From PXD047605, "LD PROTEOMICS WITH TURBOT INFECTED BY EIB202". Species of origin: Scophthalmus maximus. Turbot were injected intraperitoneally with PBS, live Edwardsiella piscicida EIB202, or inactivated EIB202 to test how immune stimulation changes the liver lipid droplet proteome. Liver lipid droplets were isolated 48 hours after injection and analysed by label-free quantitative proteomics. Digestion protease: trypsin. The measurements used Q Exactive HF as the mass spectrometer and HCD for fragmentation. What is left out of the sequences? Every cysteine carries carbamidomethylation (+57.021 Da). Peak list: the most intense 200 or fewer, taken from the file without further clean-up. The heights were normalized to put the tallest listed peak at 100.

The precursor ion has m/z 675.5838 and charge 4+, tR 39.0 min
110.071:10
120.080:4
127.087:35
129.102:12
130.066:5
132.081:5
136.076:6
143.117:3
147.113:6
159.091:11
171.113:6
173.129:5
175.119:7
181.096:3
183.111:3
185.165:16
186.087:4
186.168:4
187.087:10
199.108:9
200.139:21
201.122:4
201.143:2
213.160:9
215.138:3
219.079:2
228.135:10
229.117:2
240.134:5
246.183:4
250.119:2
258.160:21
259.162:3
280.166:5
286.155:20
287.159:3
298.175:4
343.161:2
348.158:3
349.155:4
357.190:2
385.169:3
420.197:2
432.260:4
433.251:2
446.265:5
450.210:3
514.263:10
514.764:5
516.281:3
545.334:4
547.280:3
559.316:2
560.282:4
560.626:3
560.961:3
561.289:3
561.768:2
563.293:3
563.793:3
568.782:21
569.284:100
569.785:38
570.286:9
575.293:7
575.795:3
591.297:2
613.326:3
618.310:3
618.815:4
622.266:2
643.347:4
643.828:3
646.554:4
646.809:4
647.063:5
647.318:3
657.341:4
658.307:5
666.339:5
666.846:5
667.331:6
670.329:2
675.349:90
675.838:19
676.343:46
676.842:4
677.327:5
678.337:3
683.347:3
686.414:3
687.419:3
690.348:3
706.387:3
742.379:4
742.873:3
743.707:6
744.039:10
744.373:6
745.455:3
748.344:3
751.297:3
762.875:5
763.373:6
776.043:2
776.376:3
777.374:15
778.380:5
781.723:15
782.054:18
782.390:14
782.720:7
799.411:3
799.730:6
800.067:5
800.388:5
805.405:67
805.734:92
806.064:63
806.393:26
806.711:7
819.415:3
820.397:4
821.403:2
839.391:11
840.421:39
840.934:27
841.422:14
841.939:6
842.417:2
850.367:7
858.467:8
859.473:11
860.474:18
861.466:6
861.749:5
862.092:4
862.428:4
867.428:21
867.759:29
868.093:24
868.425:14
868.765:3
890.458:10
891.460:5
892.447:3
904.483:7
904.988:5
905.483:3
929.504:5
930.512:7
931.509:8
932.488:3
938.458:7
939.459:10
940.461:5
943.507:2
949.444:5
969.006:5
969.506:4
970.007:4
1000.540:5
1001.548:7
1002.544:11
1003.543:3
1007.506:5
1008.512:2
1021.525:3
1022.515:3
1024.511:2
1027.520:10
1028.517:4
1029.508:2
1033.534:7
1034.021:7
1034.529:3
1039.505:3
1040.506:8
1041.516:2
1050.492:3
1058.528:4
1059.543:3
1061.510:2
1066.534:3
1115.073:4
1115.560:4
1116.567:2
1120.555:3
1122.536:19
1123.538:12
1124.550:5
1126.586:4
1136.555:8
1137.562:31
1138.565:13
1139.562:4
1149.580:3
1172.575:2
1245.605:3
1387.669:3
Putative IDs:
1. VWANYEEKPVEEVVHLSEEKER [0.90]
Theoretical neutral mass: 2698.3239 Da; Error: -6.6 ppm; Order taken from the database: P9-V10
Fragment matches: y1 = 175.12; y3 = 432.26; y5 = 690.35; y6 = 777.37; y7 = 890.46; y8 = 1027.52; y8^2+ = 514.26; y9 = 1126.59; y9^2+ = 563.79; y10^2+ = 613.33; y12^2+ = 742.38; y14^3+ = 560.63; y15^2+ = 904.48; y16^2+ = 969.01; y17^2+ = 1033.53; y18^2+ = 1115.07; y18^3+ = 743.71; y19^3+ = 781.72; y20^3+ = 805.41; y21^3+ = 867.43; b2 = 286.16; b3 = 357.19; b20^3+ = 799.41; y17-H2O^2+ = 1024.51; b18-NH3^2+ = 1061.51; a2 = 258.16; imm(H) = 110.07; imm(Y) = 136.08; imm(W) = 159.09; a2 M+1 = 259.16; b2 M+1 = 287.16; y8^2+ M+1 = 514.76; y14^3+ M+1 = 560.96; y18^3+ M+1 = 744.04; y18^3+ M+2 = 744.37; y6 M+1 = 778.38; y19^3+ M+1 = 782.05; y19^3+ M+2 = 782.39; y19^3+ M+3 = 782.72; y20^3+ M+1 = 805.73; y20^3+ M+2 = 806.06; y20^3+ M+3 = 806.39; y21^3+ M+1 = 867.76; y21^3+ M+2 = 868.09; y21^3+ M+3 = 868.43; y7 M+1 = 891.46; y15^2+ M+1 = 904.99; y15^2+ M+2 = 905.48; y16^2+ M+1 = 969.51; y16^2+ M+2 = 970.01; y8 M+1 = 1028.52